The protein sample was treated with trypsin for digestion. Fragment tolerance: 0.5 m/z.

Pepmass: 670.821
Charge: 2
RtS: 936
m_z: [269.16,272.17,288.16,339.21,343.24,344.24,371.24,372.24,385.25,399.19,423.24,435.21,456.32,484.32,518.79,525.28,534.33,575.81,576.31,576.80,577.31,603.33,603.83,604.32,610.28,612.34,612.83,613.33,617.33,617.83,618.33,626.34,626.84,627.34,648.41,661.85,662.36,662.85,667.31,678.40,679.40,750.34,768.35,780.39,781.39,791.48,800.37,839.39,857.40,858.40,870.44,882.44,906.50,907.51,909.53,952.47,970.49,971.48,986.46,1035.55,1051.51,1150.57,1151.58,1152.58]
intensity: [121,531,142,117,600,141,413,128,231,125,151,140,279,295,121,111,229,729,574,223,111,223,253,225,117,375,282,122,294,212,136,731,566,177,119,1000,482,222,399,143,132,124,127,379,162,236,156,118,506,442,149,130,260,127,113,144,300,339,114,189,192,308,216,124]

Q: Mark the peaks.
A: 435.21 = y4+ | 800.37 = y7+ +HLD | 857.40 = y8+ +G | 970.49 = y9+ +L | 272.17 = b3+ +VGD | 371.24 = b4+ +V | 484.32 = b5+ +L | 678.40 = b7+ +GH | 791.48 = b8+ +L | 906.50 = b9+ +D | 1035.55 = b10+ +E | 1150.57 = b11+ +D | 575.81 = b11++ | 626.34 = b12++ +T | 288.16 = y3-H2O+ | 839.39 = y8-H2O+ | 952.47 = y9-H2O+ | 1051.51 = y10-H2O+ | 343.24 = a4+ | 456.32 = a5+ | 661.85 = precursor-H2O++ | 372.24 = b4+ iso1 | 907.51 = b9+ iso1 | 1151.58 = b11+ iso1

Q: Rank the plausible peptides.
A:
* VGDVLGHLDEDTA - confident, 99%

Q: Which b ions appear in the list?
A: b3, b4, b5, b7, b8, b9, b10, b11 and b12.